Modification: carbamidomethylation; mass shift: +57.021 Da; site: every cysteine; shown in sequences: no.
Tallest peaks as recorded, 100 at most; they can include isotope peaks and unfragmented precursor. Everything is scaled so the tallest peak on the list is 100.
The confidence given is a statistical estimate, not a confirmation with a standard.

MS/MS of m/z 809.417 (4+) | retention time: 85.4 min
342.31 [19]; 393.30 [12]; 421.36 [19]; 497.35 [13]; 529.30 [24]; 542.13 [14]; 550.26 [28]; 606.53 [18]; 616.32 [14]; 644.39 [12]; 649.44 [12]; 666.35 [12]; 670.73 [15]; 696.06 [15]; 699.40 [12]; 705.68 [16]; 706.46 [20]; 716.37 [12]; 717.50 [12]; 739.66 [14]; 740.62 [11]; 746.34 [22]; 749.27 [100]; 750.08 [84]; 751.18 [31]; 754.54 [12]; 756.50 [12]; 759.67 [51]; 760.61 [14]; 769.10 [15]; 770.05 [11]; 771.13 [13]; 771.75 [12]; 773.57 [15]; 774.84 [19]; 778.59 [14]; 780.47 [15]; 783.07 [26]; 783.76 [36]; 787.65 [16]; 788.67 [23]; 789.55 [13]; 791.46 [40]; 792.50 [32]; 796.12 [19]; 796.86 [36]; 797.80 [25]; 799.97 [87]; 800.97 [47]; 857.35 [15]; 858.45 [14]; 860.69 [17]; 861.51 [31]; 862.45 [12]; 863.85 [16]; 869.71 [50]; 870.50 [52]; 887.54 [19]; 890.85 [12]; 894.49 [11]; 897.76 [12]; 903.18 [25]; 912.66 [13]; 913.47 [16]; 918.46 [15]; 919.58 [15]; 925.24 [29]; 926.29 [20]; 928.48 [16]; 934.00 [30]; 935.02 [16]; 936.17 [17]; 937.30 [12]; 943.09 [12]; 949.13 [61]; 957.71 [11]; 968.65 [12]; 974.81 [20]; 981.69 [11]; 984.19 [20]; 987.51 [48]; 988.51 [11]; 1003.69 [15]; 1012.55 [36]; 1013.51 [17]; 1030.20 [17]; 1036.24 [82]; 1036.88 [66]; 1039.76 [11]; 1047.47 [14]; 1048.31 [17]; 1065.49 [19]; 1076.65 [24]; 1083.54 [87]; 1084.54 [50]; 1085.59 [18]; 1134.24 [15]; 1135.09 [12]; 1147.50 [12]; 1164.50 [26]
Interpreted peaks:
| m/z | ion |
|---|---|
| 529.30 | y4 |
| 644.39 | y5 |
| 759.67 | y6 |
| 887.54 | y7 |
| 1083.54 | y9 |
| 934.00 | y16++ |
| 1048.31 | y18++ |
| 1134.24 | y20++ |
| 987.51 | y26+++ |
| 1036.24 | y27+++ |
| 666.35 | b5 |
| 869.71 | b15++ |
| 1012.55 | b18++ |
| 1076.65 | b19++ |
| 783.76 | b21+++ |
| 760.61 | y6 isotope |
| 1084.54 | y9 isotope |
Peptide call: KFDFQSSKGDEVQQISAQKPVQDDILQR, probability 0.99
Modified residues: none
Theoretical neutral mass: 3233.6317 Da
Intensity explained: 25%
Cleavages seen: 13 of 27
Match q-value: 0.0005
Organism: Magallana gigas
Residues the ladder does not order: D3-Q5, S6-K8, G9-D10, E11-V12, Q13-I15, S16-Q18, P20-V21, I25-R28

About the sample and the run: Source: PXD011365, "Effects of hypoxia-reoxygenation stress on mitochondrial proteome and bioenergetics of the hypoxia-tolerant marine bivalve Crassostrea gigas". Source organism: Magallana gigas. Sample conditions: material: gill mitochondria; extract: phosphoprotein-enriched mitochondrial proteins. Digestion protease: trypsin. The fragmentation method was CID. MS2 resolution: low (0.5 m/z tolerance).